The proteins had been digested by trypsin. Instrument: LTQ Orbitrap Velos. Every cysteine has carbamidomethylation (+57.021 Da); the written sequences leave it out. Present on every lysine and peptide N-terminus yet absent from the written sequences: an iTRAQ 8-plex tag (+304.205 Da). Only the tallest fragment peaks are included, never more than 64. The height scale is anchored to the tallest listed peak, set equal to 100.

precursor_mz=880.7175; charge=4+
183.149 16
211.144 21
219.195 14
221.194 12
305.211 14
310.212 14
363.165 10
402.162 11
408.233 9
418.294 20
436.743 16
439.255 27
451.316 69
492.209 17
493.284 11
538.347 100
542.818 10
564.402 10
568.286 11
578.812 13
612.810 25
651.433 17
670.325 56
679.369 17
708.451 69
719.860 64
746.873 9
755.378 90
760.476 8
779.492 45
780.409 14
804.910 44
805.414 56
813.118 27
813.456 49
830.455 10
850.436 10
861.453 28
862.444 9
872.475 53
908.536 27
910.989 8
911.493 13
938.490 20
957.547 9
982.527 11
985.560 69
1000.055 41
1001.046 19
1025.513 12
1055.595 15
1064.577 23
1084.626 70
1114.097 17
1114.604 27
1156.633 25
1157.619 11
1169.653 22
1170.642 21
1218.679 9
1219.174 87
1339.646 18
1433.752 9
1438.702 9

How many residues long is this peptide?
Number of residues: 29.

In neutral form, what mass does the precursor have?
Subtract 1.00728 from the m/z and multiply the result by 4: 3518.841 Da.

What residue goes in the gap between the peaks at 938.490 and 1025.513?
The match is serine (S): gap 87.023, residue mass 87.032.

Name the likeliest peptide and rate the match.
- NM(ox)ITGTSQADVAVLVIDSSQGGFEAGISK - 99%

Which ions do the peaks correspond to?
305.211	whole tag
402.162	SQAD internal
451.316	y1
538.347	y2
651.433	y3
679.369	b3
708.451	y4
779.492	y5
780.409	b4
850.436	y14^2+
908.536	y6
938.490	b6
1025.513	b7
1055.595	y7
1169.653	y9
1339.646	b10
1438.702	b11